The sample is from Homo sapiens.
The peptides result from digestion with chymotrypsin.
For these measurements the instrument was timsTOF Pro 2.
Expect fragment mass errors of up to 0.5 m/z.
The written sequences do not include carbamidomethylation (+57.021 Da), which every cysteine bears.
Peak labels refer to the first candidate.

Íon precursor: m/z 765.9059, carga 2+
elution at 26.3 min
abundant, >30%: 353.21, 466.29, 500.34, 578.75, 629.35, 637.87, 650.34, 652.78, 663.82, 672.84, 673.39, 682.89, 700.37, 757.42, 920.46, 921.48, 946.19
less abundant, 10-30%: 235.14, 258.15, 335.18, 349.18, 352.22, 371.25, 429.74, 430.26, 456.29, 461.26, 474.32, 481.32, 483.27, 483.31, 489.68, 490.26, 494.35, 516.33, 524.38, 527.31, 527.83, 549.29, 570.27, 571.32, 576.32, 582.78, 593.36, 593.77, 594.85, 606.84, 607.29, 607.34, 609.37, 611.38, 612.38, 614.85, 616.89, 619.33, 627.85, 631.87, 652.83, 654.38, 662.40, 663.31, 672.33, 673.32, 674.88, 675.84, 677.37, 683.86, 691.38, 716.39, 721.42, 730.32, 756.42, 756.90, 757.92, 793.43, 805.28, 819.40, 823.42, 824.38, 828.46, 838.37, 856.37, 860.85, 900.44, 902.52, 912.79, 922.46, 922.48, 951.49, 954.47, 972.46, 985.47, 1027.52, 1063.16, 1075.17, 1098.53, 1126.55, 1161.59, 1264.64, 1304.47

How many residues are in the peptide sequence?
A total of 13 residues.

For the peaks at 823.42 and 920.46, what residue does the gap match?
Peak-to-peak difference 97.04; matches proline (P), residue mass 97.05.

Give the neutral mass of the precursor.
From (m/z − 1.00728) × 2 we get 1529.797 Da.

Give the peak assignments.
- y5, 629.35
- y7 +PP, 823.42
- y8 +P, 920.46
- y10 +IQ, 1161.59
- y11++ +I, 637.87
- b4, 483.31
- b5 +Q, 611.38
- b8 +PPP, 902.52
- b3-H2O, 352.22
- b3-NH3, 353.21
- b4-NH3, 466.29
- b5-H2O, 593.36
- b6-NH3 or b12++, 691.38
- precursor-H2O++, 756.90
- y8 13C, 921.48

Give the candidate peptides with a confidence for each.
QQIIQPPPHIQTM, confident, 98%

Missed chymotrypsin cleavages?
It has none.

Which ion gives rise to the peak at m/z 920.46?
m/z 920.46 is identified as y8, representing the last 8 residues (PPPHIQTM), charge 1+.

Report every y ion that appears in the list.
y5, y7, y8, y10 and y11.